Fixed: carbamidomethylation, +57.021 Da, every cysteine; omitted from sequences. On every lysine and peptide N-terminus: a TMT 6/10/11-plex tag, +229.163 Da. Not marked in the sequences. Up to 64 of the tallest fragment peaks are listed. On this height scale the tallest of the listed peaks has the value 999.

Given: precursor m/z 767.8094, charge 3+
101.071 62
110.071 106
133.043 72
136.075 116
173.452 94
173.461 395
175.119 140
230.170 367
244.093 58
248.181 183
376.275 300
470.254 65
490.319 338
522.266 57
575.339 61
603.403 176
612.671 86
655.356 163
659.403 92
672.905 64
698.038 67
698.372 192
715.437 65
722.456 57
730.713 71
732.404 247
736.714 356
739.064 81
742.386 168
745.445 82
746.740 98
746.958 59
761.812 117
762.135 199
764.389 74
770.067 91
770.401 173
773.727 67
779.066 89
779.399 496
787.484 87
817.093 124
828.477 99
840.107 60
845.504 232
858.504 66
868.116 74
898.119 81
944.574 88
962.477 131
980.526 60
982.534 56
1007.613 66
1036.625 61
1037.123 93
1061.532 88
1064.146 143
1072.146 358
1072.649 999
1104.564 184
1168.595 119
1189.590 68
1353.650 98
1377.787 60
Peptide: KLAGEKEELLSQIR (very likely)
Modifications: only the fixed ones
Theoretical neutral mass: 2300.4036 Da
Mass error: +1.2 ppm
Intensity explained: 14%
Bond coverage: 4 of 13
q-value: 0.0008
Precursor neutral mass: 2300.406 Da
Residues whose order the peaks leave open: K1-E5, K6-E7, E8-Q12
Explained peaks:
* 101.071 = imm Q
* 175.119 = y1
* 230.170 = intact tag
* 672.905 = y9++
* 722.456 = b7++
* 761.812 = precursor-H2O+++
* 762.135 = precursor-NH3+++
* 858.504 = y7
* 1007.613 = b12++
* 1064.146 = b13++

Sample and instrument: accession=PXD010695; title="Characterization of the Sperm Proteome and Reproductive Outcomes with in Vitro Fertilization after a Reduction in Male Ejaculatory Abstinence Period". Sampled organism(s): Homo sapiens. The sample: material: sperm from semen; clinical group: normal. Enzyme: trypsin. Note that the data were acquired on Orbitrap Fusion with HCD fragmentation.